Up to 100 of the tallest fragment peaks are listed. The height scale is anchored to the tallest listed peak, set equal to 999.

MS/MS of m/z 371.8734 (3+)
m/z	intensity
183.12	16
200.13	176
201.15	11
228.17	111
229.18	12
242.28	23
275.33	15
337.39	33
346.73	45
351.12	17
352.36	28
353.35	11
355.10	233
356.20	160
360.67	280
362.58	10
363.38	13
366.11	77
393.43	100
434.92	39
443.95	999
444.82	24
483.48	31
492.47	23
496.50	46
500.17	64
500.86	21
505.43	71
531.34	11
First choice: NITPIYHAGK
How sure: probable, 90%
Other candidates: none found
Chemical formula: C51H80N14O14
Matched intensity: 51%
Backbone bonds with an ion: 2 of 9
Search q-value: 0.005
Measured neutral mass: 1112.598 Da
Order taken from the database: N1-I2, P4-K10
Interpreted peaks:
393.43	y7²⁺
443.95	y8²⁺ +T
228.17	b2 +NI
200.13	a2

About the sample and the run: Species in the dataset: Bathymodiolus thermophilus and Bathymodiolus azoricus. Cleaved with trypsin. Fragment tolerance: 0.5 m/z.